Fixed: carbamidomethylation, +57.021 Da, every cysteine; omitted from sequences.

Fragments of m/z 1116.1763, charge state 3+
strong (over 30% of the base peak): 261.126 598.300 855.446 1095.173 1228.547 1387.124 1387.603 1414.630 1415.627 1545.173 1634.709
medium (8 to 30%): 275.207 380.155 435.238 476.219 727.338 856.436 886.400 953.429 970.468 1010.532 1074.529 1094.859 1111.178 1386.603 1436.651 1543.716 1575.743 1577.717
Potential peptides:
1. LM(+15.99)SQVSNAARPWSMHGYWEEDKEYCKK, 0.99
Modifications: oxidation on M2
Explained intensity: 67%
Bonds covered: 15 of 26
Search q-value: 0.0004
Protein match: Alpha-2-macroglobulin (DPMN_107739, A0A9D4K7I7)
Protein's organism: Dreissena polymorpha
Neutral mass: 3345.507 Da
Residues the ladder does not order: L1-M2, S3-Q4, S6-R10, P11-M14
Peak annotations:
y2 +KK: 275.207
y3 +C: 435.238
y4 +Y: 598.300
y5 +E: 727.338
y6 +K: 855.446
y7 +D: 970.468
y9 +EE: 1228.547
y10 +W: 1414.630
y11 +Y: 1577.717
y12 +G: 1634.709
y13 2+ +H: 886.400
y22 2+: 1386.603
y25 2+ +SQV: 1543.716
b2 +LM(+15.99): 261.126
b4 +SQ: 476.219
b10: 1074.529
b14: 1575.743
y7-NH3: 953.429
b10-CH4SO: 1010.532
y10 isotope: 1415.627

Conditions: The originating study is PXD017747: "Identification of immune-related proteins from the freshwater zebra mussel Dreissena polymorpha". The sample was taken from Dreissena polymorpha. Digestion of the proteins employed trypsin. Acquisition was done on Q Exactive HF.